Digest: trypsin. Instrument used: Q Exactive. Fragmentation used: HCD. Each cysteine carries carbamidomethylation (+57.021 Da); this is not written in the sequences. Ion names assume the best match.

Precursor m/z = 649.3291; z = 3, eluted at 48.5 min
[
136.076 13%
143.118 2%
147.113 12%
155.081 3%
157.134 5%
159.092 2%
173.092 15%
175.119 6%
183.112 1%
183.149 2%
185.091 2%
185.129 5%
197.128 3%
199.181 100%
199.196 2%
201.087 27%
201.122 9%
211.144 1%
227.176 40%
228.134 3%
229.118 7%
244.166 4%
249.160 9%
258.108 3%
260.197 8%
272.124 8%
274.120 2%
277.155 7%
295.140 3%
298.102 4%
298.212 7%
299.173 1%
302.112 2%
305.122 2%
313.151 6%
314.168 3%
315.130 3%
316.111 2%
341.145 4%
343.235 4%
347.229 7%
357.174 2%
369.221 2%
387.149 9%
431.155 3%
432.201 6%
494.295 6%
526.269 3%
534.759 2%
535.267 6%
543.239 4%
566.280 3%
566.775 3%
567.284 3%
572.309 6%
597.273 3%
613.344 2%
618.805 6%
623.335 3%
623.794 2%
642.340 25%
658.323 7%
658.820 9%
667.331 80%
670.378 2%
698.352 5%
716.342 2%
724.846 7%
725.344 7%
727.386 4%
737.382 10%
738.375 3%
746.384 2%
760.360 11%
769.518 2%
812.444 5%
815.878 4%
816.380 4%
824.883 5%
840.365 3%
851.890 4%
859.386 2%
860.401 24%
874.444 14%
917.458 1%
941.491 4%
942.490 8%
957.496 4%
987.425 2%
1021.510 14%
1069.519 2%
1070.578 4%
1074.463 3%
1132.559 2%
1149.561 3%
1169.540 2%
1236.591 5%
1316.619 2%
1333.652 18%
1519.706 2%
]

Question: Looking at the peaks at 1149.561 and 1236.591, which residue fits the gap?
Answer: The gap amounts to 87.030; the matching residue is serine (S) at residue mass 87.032.

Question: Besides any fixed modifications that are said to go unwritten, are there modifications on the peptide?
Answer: None.

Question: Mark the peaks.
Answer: 147.113 -> y1 | 157.134 -> internal IA-CO | 173.092 -> internal AE-CO | 183.112 -> internal SL-H2O | 185.091 -> internal PS | 185.129 -> internal IA | 199.181 -> a2 | 201.087 -> internal AE | 201.122 -> internal SL | 227.176 -> b2 | 260.197 -> y2 | 272.124 -> internal AEA | 295.140 -> internal PSQ-H2O | 298.102 -> internal EAD-H2O | 298.212 -> b3 | 313.151 -> internal PSQ | 314.168 -> internal IAE | 316.111 -> internal EAD | 347.229 -> y3 | 387.149 -> internal AEAD | 494.295 -> y4 | 566.280 -> y9-H2O^2+ | 566.775 -> y9-NH3^2+ | 597.273 -> internal PSQFH | 618.805 -> y10^2+ | 623.335 -> y5 | 658.323 -> y11-H2O^2+ | 658.820 -> y11-NH3^2+ | 667.331 -> y11^2+ | 724.846 -> y12^2+ | 725.344 -> y12^2+ isotope | 737.382 -> y6 | 760.360 -> y13^2+ | 815.878 -> y14-H2O^2+ | 816.380 -> y14-H2O^2+ isotope | 824.883 -> y14^2+ | 851.890 -> y15-NH3^2+ | 860.401 -> y15^2+ | 874.444 -> y7 | 1021.510 -> y8 | 1149.561 -> y9 | 1236.591 -> y10 | 1316.619 -> y11-NH3 | 1333.652 -> y11 | 1519.706 -> y13

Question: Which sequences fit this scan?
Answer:
1) LIAEADPSQFHNEFSLK | 99%

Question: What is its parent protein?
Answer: CRAL-TRIO domain-containing protein (PSYICH_LOCUS10647, A0A9P0GHK5), residues 23 to 39.

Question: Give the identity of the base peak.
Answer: What appears at m/z 199.181 is a2, namely the first 2 residues (LI), charge 1+, minus CO.

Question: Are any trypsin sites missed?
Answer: Zero missed sites.

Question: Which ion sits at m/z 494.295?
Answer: Ion: y4. m/z: 494.295. Corresponds to the last 4 residues (FSLK), charge 1+.